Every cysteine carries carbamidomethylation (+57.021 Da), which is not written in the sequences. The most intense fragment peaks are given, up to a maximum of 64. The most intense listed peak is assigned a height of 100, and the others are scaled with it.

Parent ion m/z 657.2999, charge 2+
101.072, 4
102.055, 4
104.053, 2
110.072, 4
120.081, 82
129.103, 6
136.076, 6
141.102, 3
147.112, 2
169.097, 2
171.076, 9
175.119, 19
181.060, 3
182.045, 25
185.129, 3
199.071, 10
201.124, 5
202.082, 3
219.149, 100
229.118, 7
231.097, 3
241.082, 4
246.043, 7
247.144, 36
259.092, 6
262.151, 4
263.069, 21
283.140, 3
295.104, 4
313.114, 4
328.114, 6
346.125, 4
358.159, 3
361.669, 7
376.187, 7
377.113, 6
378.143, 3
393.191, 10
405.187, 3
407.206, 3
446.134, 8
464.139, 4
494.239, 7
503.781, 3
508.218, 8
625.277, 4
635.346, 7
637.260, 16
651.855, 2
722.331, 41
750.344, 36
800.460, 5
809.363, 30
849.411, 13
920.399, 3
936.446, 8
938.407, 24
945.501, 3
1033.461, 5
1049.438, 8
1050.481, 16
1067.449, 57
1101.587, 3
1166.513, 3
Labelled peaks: 219.15 a2, 120.08 F immonium, 1067.45 y9, 722.33 y6, 247.14 b2, 809.36 y7, 938.41 y8, 175.12 y1, 1049.44 y9-H2O, 376.19 b3, 361.67 y6++, 229.12 VE internal, 494.24 y4, 259.09 EE internal, 328.11 EES-H2O internal, 201.12 VE-CO internal, 625.28 y5, 102.06 E immonium, 241.08 EE-H2O internal, 346.13 EES internal, 1166.51 y10, 358.16 VEE internal, 407.21 y3, 920.40 y8-H2O, 231.10 EE-CO internal, 405.19 y7++, 104.05 M immonium
Candidate sequences: {"FVEESPMSTMR": "99%"}
Modifications: none; Elemental formula: C55H88N14O19S2; Calculated mass: 1312.5792 Da; Mass error: +4.6 ppm; Bond coverage: 9 of 10; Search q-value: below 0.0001; Organism: Myxococcus xanthus; Measured neutral mass: 1312.585 Da; Stretches of unproven order: T9-M10
Probable second peptide in the scan: DM[+15.9949]NSVIEDMSR/2 at m/z 656.78, with 262.15 y2, 263.07 b2, 377.11 b3, 393.19 y3, 508.22 y4, 637.26 y5, 750.34 y6, 849.41 y7, 936.45 y8, 1050.48 y9

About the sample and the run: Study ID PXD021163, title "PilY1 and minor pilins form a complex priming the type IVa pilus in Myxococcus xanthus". The sample is from Myxococcus xanthus DK 1622. Experimental condition: strain: DK1622 derivative. Peptides were produced with trypsin as the protease. Run on Q Exactive.